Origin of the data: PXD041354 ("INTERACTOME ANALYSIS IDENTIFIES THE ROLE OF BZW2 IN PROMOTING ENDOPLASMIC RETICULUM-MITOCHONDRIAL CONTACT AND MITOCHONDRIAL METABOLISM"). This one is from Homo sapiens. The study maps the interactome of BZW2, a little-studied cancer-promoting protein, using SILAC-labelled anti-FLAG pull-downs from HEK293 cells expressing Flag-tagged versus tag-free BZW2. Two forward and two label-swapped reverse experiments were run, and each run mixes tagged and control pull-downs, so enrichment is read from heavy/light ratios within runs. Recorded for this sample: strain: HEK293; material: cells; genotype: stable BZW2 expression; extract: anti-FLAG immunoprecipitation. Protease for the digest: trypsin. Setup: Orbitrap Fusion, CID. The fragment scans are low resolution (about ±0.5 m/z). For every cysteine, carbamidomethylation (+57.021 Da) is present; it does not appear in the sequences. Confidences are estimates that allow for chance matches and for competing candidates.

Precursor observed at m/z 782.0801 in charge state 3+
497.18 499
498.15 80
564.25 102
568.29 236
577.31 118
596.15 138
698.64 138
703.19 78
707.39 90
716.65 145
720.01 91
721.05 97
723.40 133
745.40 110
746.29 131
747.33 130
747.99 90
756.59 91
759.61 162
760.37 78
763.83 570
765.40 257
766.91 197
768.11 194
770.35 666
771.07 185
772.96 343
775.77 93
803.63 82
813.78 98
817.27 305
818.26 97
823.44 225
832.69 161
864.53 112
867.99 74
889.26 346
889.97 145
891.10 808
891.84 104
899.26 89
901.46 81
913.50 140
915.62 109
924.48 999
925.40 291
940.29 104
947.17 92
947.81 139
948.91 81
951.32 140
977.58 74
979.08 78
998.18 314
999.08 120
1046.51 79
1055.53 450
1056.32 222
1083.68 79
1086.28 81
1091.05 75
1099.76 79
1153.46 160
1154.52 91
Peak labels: nothing assigned
Top hit: unidentified
Observed mass: 2343.218 Da